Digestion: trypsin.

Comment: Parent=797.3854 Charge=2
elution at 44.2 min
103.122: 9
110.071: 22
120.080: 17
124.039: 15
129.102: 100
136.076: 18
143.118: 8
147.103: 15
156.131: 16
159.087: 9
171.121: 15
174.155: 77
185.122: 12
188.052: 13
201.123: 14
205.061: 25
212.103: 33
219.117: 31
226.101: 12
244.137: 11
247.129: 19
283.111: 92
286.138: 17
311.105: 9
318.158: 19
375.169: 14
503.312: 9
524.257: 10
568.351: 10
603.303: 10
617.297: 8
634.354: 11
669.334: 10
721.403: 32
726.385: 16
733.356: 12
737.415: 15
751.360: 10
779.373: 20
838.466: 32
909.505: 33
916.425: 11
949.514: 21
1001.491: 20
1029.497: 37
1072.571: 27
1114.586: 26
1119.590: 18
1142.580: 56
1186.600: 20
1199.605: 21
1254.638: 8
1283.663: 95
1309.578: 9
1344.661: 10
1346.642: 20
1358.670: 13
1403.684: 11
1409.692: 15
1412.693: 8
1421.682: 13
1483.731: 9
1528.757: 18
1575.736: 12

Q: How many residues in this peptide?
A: 14 residues.

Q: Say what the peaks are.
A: 120.08 (F immonium) | 129.10 (y1-H2O) | 136.08 (Y immonium) | 283.11 (a2) | 311.11 (b2) | 375.17 (int(YPN)) | 503.31 (y5) | 737.42 (y7) | 838.47 (y8) | 909.51 (y9) | 1072.57 (y10) | 1186.60 (y11) | 1283.66 (y12)

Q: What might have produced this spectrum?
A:
* M(+15.99)YPNYATSFSVLGK (near certain)

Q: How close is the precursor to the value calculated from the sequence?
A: The m/z calculates to 797.3845, so the error is +1.1 ppm.

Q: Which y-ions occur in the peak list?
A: y5, y7, y8, y9, y10, y11 and y12.

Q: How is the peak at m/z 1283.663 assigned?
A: m/z 1283.663 = y12; the last 12 residues (PNYATSFSVLGK), charge 1+.